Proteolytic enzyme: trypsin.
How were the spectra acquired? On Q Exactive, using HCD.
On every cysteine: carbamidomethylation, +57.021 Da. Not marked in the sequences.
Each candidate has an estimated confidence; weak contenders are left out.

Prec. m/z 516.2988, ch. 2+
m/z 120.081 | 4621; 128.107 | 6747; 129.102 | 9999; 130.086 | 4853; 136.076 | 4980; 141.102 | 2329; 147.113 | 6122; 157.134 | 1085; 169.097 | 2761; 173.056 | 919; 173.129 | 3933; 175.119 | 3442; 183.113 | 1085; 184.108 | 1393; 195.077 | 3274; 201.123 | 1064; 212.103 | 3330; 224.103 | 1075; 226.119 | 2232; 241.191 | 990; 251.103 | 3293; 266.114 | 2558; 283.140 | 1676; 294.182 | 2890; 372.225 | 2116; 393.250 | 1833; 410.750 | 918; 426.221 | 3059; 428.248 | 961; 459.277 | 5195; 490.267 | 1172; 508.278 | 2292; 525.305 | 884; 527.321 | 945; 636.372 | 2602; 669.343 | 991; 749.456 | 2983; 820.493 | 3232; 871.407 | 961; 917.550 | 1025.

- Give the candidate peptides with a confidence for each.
  NPALKDVFK
Confidence: 99%

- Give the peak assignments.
  129.102 (y1-18); 147.113 (y1); 459.277 (y8^2+); 130.086 (y1-17); 120.081 (F immonium); 212.103 (b2); 195.077 (b2-17); 820.493 (y7); 749.456 (y6); 294.182 (y2); 169.097 (int. PA); 636.372 (y5); 266.114 (b3-17); 141.102 (int. PA-28); 508.278 (y4); 393.250 (y3); 283.140 (b3); 184.108 (a2); 490.267 (y4-18); 917.550 (y8); 428.248 (int. ALKD); 410.750 (y7^2+); 525.305 (int. PALKD)

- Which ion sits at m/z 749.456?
  m/z 749.456 is due to y6, that is, the last 6 residues (LKDVFK), charge 1+.